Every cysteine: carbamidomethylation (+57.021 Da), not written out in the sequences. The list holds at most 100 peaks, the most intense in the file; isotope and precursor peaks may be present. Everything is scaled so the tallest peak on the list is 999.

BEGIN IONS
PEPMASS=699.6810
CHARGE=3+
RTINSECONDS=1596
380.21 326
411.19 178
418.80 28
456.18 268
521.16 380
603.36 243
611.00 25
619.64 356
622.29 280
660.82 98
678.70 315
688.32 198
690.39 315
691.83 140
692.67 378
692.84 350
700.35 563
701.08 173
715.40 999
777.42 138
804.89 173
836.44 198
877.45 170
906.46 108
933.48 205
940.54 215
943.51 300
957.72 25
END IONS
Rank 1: M(+15.99)KTILSSETM(+15.99)DIPDGVSIK (0.90)
Mods: oxidation on M1 and oxidation on M10 | Elemental formula: C88H153N21O33S2 | Calculated monoisotopic mass: 2096.0381 Da | Explained intensity: 37% | Cleavages seen: 6 of 18 | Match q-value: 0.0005 | Measured neutral mass: 2096.021 Da | Order not fixed by the main ion series: M1-L5, T9-M10, D11-I12, P13-K19
Fragment ions: 715.40 = y7, 943.51 = y9 +DI, 660.82 = y12^2 +ETM(+15.99), 603.36 = b5, 690.39 = b6 +S, 777.42 = b7 +S, 906.46 = b8 +E, 691.83 = b12^2, 380.21 = b7-H2O^2

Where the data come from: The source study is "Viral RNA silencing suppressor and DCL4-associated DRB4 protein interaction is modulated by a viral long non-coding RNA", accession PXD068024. Species: Nicotiana benthamiana. The sample: material: leaf; treatment: TurboID-EYFP-p14 (bait); extract: streptavidin enrichment of biotinylated proteins; dose: 200 µM biotin; time: 40 h post-infiltration plus 6 h biotin; method: timsTOF Pro 2, DDA. Proteins were digested with trypsin.